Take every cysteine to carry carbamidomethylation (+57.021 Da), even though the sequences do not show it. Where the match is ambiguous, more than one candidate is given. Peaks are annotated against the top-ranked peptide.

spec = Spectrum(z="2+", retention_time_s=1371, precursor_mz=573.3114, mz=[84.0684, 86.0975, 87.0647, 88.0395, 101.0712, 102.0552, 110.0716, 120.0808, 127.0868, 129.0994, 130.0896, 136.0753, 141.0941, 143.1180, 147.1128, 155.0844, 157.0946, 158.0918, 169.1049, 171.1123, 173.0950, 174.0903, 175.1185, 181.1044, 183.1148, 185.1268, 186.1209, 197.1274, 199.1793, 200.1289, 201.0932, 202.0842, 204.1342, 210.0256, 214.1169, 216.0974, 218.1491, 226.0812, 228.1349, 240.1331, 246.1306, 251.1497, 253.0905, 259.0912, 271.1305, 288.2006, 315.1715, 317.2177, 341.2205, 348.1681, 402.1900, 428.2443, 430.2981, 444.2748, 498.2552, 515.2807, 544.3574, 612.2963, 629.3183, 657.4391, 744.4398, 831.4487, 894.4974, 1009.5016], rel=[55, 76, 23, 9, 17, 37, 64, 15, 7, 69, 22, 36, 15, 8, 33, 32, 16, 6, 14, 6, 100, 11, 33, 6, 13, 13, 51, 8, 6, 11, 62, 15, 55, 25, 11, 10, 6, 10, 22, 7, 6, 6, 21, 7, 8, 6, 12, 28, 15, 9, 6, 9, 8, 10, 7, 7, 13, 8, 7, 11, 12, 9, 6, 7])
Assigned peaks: 86.10 [imm(L/I)]; 158.09 [y1-NH3+]; 175.12 [y1+]; 228.13 [b2+]; 315.17 [b3+]; 428.24 [b4+]; 498.26 [b5-NH3+]; 515.28 [b5+]; 612.30 [b6-NH3+]; 629.32 [b6+]; 831.45 [y6+]
Sequences that fit:
1. NISLSNWRR (80%)
2. something else (20%)

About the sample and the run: organism=Mus musculus. The study asks how diabetes changes the retinal proteome and O-glycoproteome in mice. Retinas from streptozotocin-induced diabetic and vehicle-treated control mice were taken 12 weeks after injection and analysed by global GeLC-MS/MS proteomics, with a separate O-glycan enriched workflow. Sample details: strain: C57BL/6J; material: retina; extract: global proteome (no glycan enrichment). Digestion enzyme: trypsin. Run on LTQ Orbitrap Velos.